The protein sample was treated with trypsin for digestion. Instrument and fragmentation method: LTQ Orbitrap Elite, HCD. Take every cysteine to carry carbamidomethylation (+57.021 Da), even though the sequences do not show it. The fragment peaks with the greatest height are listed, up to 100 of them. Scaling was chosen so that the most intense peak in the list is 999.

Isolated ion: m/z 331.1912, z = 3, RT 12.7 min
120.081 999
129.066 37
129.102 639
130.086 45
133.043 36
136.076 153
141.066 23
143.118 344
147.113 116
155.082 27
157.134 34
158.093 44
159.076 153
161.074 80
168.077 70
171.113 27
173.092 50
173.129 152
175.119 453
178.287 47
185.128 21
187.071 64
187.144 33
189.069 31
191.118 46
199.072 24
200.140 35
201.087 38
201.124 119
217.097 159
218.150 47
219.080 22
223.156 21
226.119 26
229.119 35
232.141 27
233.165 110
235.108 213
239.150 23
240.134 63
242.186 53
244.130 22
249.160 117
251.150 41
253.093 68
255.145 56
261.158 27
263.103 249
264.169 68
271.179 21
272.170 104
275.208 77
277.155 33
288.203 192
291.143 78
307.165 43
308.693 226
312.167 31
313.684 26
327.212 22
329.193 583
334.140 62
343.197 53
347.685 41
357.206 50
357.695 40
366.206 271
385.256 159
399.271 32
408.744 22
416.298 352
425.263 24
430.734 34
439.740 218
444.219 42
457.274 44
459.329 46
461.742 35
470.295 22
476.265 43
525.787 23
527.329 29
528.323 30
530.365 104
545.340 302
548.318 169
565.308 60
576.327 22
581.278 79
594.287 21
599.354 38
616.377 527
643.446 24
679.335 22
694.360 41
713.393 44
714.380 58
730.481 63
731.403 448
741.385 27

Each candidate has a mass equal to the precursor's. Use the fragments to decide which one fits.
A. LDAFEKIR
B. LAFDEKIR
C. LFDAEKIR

Choice C, LFDAEKIR. The b and y ions that match come to 6 for A, 6 for B and 10 for C.

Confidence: high
Annotation:
120.08,F immonium
616.38,y5
175.12,y1
731.40,y6
416.30,y3
545.34,y4
366.21,y6²⁺
263.10,int FD
308.69,y5²⁺
439.74,y7²⁺
235.11,int FD-CO
288.20,y2
159.08,int DA-CO
233.17,a2
264.17,y4-H2O²⁺
187.07,int DA
334.14,int FDA
714.38,y6-NH3
242.19,int KI
173.09,int AE-CO
158.09,y1-NH3
713.39,y6-H2O
357.70,y6-NH3²⁺
599.35,y5-NH3
201.09,int AE
200.14,y3-NH3²⁺
430.73,y7-H2O²⁺
399.27,y3-NH3
527.33,y4-H2O
261.16,b2
271.18,y2-NH3
Probable second peptide in the scan: AGMSLAALKK [z=3] - b2 129.07, y1 147.11, y2 275.21, y4 459.33, y5 530.37, y6 643.45, y7 730.48